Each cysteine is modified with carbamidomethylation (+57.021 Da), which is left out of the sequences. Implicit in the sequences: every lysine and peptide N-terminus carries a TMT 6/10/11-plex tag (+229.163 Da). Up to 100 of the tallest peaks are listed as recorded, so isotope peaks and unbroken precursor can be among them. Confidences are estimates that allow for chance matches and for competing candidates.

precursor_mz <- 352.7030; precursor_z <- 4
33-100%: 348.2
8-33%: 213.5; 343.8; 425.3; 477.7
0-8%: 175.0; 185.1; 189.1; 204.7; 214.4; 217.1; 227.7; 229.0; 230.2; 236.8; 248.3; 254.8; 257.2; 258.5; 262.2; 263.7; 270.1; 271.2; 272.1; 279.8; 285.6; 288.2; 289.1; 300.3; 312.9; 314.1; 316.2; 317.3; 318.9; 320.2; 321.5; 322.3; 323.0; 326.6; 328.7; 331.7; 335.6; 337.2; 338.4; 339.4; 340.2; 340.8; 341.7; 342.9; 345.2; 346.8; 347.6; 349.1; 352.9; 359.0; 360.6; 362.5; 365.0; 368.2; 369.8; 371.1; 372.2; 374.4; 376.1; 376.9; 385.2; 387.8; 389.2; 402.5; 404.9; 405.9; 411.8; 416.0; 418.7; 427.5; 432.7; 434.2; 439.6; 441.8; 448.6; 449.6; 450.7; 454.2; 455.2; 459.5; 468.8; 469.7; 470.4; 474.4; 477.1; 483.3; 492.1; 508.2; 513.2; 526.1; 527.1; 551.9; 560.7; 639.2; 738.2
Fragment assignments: 288.2 y2 +LR; 425.3 y3 +H; 213.5 y3++; 526.1 y4 +T; 369.8 y6++ +VI; 477.7 y8++ +SE; 454.2 b2 +SH; 227.7 b2++; 335.6 b4++ +SE; 385.2 b5++ +V; 441.8 b6++ +I; 483.3 b7-H2O++; 348.2 precursor-H2O++++; 455.2 b2 isotope; 527.1 y4 isotope
Proposed sequence: SHSEVITHLR [confident]
Mods: only the fixed ones
Chemical formula: C58[13C]4H103N18[15N]O18
Calculated monoisotopic mass: 1406.7833 Da
Matched intensity: 63%
Backbone bonds with an ion: 6 of 9
Protein: LETM1 domain-containing protein 1 (Letmd1, Q924L1)
Location: 190-199

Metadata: Organism(s): Mus musculus. Proteins were subjected to digestion with trypsin. These are CID spectra. MS2 resolution: low (0.5 m/z tolerance).